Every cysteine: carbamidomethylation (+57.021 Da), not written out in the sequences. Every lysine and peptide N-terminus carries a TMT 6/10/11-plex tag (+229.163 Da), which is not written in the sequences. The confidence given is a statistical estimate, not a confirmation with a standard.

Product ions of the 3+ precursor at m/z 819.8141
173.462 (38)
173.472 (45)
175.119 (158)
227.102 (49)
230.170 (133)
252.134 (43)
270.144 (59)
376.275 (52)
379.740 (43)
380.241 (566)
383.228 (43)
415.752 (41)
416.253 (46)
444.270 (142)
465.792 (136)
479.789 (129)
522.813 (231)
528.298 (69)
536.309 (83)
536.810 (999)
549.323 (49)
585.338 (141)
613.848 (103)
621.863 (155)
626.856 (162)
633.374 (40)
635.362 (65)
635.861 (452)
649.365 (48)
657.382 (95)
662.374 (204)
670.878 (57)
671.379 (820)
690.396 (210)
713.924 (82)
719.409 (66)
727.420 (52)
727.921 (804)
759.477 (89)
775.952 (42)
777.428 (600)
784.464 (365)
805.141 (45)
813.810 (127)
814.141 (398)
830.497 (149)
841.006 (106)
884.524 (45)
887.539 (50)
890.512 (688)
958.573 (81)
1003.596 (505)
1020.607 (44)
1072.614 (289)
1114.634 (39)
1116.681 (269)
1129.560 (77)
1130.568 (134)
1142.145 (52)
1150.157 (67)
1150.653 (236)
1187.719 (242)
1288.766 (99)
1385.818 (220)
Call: GKDQANPTALLLSGTMLLR, probability 99%
Formula: C102[13C]8H191N27[15N]2O31S
Calculated monoisotopic mass: 2456.4191 Da
Mass error: +0.6 ppm
From protein: Isocitrate dehydrogenase [NAD] subunit 1, mitochondrial (CTHT_0055800, G0SC38)
Position in protein: 325-343
Species: Chaetomium thermophilum
Order not fixed by the main ion series: G1-D3, T15-L18
Peak identities: 175.119 y1, 230.170 tag ion, 252.134 internal PTA-H2O, 270.144 internal PTA, 380.241 b3 2+, 383.228 internal PTAL, 444.270 b4 2+, 479.789 b5 2+, 528.298 b6-NH3 2+, 536.810 b6 2+, 585.338 b7 2+, 626.856 b8-H2O 2+, 633.374 y5, 635.861 b8 2+, 662.374 b9-H2O 2+, 671.379 b9 2+, 690.396 y6, 719.409 b10-NH3 2+, 727.921 b10 2+, 759.477 b3, 775.952 b11-NH3 2+, 777.428 y7, 784.464 b11 2+, 813.810 prec-H2O 3+, 814.141 prec-NH3 3+, 841.006 b12 2+, 884.524 b13 2+, 887.539 b4, 890.512 y8, 958.573 b5, 1003.596 y9, 1072.614 b6, 1116.681 y10, 1187.719 y11, 1288.766 y12, 1385.818 y13

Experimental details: Species: Thermochaetoides thermophila. Cleavage enzyme: trypsin. Spectra were recorded on Q Exactive Plus using HCD fragmentation.